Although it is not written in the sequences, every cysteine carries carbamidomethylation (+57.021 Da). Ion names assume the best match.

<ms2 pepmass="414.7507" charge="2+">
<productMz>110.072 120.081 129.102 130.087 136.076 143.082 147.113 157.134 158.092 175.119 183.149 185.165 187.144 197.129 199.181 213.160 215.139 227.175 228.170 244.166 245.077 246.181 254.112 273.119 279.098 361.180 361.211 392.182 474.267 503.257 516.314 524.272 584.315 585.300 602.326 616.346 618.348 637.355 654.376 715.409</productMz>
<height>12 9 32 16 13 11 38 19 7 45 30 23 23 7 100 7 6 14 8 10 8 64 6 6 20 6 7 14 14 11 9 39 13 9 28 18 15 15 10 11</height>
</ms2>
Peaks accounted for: y1 +R 175.119, y3 +AD 361.180, y4 +I 474.267, y5 +Q 602.326, y6 +L 715.409, b2 +LL 227.175, b6 654.376, y1-NH3 158.092, y2-NH3 273.119, y5-H2O 584.315, y5-NH3 585.300, b6-NH3 637.355, a2 199.181
Best match: LLQIADR
Estimated probability: 80%
Also possible: ILQLGER (20%)
Precursor neutral mass: 827.487 Da

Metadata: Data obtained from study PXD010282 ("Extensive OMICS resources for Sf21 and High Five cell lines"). The study covers Spodoptera frugiperda and Trichoplusia ni. Experimental condition: strain: Sf21; material: cells; extract: tryptic peptides, high pH reversed-phase prefractionated; method: MaxQuant Andromeda peak list, HCD FTMS. The sample was digested using trypsin. Charge deconvolution was applied to those fragments whose charge was readable.